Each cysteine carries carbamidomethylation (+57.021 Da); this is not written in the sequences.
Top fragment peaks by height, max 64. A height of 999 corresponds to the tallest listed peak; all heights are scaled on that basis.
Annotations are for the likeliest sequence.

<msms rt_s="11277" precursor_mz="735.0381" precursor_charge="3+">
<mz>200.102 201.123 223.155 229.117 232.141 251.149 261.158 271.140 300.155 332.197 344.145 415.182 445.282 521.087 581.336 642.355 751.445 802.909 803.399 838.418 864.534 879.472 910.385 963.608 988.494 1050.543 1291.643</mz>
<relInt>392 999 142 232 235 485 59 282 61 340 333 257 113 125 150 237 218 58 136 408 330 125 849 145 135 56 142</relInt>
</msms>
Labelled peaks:
1291.643 → y11
802.909 → y14(2+)
838.418 → y15(2+)
229.117 → b2
344.145 → b3
415.182 → b4
201.123 → a2
300.155 → int IDA
ID: DIDALAAELSMQQANDTLRK
Confidence: fairly confident
Modifications: none
Calculated monoisotopic mass: 2202.0950 Da
Mass error: -1.2 ppm
Intensity explained: 35%
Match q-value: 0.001
Protein match: Phosphoenolpyruvate carboxylase (ppc, Q88MR4)
Protein positions: 281-300
Protein's organism: Pseudomonas putida
Observed mass: 2202.092 Da

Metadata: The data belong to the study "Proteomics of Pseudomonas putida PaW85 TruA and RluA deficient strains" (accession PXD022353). Source organism: Pseudomonas putida KT2440. Sample conditions: strain: PaW85 (KT2440 isogenic); material: whole cells; genotype: truA deletion; medium: M9 glucose + casamino acids; time: mid-log phase. The digest was prepared with trypsin. Instrument used: LTQ Orbitrap XL.